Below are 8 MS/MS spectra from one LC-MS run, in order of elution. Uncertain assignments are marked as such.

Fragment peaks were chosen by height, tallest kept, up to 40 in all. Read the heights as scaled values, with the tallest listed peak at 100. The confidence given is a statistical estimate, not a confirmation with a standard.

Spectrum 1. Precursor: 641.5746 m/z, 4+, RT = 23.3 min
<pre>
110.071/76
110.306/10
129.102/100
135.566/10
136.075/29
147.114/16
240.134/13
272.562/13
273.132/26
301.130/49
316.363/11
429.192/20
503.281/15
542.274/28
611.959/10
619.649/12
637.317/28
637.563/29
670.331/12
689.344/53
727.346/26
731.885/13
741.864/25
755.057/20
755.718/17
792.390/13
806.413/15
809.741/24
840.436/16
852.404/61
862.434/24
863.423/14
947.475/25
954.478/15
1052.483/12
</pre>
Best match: HYGALQGLNKAETAEKYGEEQVK
Confidence in the match: confident
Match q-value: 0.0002; Protein: 2,3-bisphosphoglycerate-dependent phosphoglycerate mutase (gpmA, A0A4P9CF67); Organism: Eubacterium maltosivorans
Identified fragments: 110.071: immonium H, 129.102: y1-H2O+, 136.075: immonium Y, 147.114: y1+, 273.132: a2+, 301.130: b2+, 429.192: b4+, 503.281: y4+, 542.274: b5+, 637.317: precursor-NH3++++, 637.563: precursor-NH3++++ iso1, 670.331: b6+, 689.344: y6+, 727.346: b7+, 755.057: y21+++, 792.390: b15++, 840.436: b8+, 852.404: y7+, 862.434: y15++, 947.475: y17++, 954.478: b9+

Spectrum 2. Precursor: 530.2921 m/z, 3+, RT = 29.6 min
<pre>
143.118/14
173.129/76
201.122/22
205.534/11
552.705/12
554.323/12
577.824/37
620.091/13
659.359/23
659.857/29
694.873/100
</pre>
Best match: SLAYSILFRHPER
Confidence in the match: probable
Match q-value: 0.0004; Protein: Phenylalanine--tRNA ligase beta subunit (pheT, A0A4P9C4R1); Organism: Eubacterium maltosivorans
Identified fragments: 173.129: a2+, 201.122: b2+, 554.323: internal LFRH, 577.824: y9++, 659.359: y10++, 659.857: y10++ iso1, 694.873: y11++

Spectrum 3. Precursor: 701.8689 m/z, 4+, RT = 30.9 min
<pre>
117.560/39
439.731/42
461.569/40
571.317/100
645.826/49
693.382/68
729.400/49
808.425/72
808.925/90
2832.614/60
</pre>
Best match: GIKAEELVGEYTEIMPGRPTIAHHR
Confidence in the match: possible
Identified fragments: 571.317: y10++, 645.826: b12++, 693.382: y12++, 808.425: y14++, 808.925: y14++ iso1

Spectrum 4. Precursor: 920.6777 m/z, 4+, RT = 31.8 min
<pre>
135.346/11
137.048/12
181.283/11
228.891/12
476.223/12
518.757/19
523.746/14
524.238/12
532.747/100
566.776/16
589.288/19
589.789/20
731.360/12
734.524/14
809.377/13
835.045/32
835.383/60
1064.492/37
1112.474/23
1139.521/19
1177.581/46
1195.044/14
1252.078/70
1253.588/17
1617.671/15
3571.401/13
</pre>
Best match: IHIGHDYNNIPQDTDMVVYSAAIHEDNPDMVR
Confidence in the match: possible
Identified fragments: 523.746: b9-H2O++, 524.238: b9-NH3++, 532.747: b9++, 589.288: b10++, 589.789: b10++ iso1, 731.360: y6+, 809.377: y14++, 835.045: y22+++, 835.383: y22+++ iso1, 1064.492: b9+, 1112.474: y9+, 1139.521: y20++, 1177.581: b10+, 1195.044: y21-NH3++, 1252.078: y22++

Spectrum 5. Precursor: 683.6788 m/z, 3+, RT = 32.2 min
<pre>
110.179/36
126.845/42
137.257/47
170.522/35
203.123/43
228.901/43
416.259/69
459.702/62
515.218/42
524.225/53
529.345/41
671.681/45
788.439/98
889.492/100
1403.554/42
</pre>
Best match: DHTAHLQDELTGAMIGLAR
Confidence in the match: probable
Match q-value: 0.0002; Protein: Hydroxylamine reductase (hcp, A0A4V1GLL1); Organism: Eubacterium maltosivorans
Identified fragments: 416.259: y4+, 459.702: b8++, 515.218: b9-H2O++, 524.225: b9++, 529.345: y5+, 788.439: y8+, 889.492: y9+

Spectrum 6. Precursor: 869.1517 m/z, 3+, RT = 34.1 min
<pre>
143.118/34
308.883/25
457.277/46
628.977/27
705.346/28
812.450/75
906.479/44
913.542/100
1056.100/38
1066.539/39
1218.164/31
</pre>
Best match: GLPVEGLKAEVIEEDIPIKESALR
Confidence in the match: possible
Identified fragments: 143.118: a2+, 457.277: y8++, 812.450: y22+++, 906.479: y16++, 913.542: y8+, 1218.164: y22++

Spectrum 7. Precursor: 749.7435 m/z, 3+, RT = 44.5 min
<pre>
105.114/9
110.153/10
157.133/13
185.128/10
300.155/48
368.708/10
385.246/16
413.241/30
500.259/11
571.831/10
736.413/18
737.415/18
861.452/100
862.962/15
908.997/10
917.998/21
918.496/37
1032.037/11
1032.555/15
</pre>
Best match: LADIIPIDDAVKFMKEGIMK
Confidence in the match: possible
Identified fragments: 157.133: a2+, 185.128: b2+, 300.155: b3+, 385.246: a4+, 413.241: b4+, 861.452: y15++, 908.997: y16-H2O++, 917.998: y16++, 918.496: y16++ iso1, 1032.037: y18++

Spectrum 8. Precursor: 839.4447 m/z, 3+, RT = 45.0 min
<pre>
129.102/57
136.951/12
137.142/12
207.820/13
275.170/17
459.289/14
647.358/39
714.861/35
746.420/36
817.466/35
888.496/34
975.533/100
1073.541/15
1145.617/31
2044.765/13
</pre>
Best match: KIPGVDMSTGSLGQGISAAVGMALGAK
Confidence in the match: probable
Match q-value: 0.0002; Protein: Transketolase (CPZ25_010845, A0A4P9C8J2); Organism: Eubacterium maltosivorans
Identified fragments: 129.102: y1-H2O+, 275.170: y3+, 459.289: y5+, 647.358: y7+, 714.861: b15++, 746.420: y8+, 817.466: y9+, 888.496: y10+, 975.533: y11+, 1073.541: b11+, 1145.617: y13+

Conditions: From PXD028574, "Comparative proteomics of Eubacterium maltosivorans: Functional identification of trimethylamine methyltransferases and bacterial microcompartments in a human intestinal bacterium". The sample was obtained from Eubacterium maltosivorans. The sample: material: cells; medium: basal medium with 2.5 g/L peptone and 2.5 g/L yeast extract; time: late exponential phase. Proteins were subjected to digestion with trypsin. The instrument in this experiment was Orbitrap Exploris 480; ions were fragmented by HCD.